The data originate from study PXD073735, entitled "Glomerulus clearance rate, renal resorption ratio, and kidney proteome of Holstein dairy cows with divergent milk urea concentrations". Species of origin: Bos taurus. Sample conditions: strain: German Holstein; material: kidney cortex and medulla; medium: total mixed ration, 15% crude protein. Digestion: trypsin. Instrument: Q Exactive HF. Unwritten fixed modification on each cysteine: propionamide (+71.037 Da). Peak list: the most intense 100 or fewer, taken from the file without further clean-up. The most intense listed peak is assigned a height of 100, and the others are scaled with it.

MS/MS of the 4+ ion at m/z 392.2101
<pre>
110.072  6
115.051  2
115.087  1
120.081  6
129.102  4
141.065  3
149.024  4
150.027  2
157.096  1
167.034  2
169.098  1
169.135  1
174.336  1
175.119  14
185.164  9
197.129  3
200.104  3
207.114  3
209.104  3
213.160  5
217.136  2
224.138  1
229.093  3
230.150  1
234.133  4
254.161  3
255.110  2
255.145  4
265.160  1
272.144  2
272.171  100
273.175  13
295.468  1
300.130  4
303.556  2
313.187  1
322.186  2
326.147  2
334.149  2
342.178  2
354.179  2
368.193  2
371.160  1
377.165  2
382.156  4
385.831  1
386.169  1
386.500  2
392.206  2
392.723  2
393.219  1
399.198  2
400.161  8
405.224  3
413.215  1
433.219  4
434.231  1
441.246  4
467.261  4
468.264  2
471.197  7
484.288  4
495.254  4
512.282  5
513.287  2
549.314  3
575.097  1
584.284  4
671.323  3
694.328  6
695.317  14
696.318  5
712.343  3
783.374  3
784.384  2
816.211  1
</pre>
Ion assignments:
y2 272.171
y1 175.119
y2+i 273.175
a2 185.164
int HFD 400.161
int AHFD 471.197
immonium F 120.081
immonium H 110.072
b6 512.282
b2 213.160
b5 441.246
int VG-CO 129.102
a6 484.288
b6-NH3 495.254
int GGNA 300.130
y2-NH3 255.145
int GGN 229.093
y5 671.323
int AH 209.104
y2-H2O 254.161
int AQ 200.104
int GG 115.051
int LAH 322.186
b6+i 513.287
int AQL 313.187
int VG 157.096
Top candidate: IVGGNAAQLAHFDPR
Chance of being right: 90%
Also possible: none
Modifications: none
Molecular formula: C69H108N22O20
Mass error: +0.2 ppm
Matched intensity: 63%
From protein: Glycerol-3-phosphate dehydrogenase [NAD(+)], cytoplasmic (GPD1, Q5EA88)
Position in protein: 21-35
Organism: Bos taurus
Measured neutral mass: 1564.811 Da
Residues whose order the peaks leave open: I1-V2, G3-N5, A7-A10, H11-D13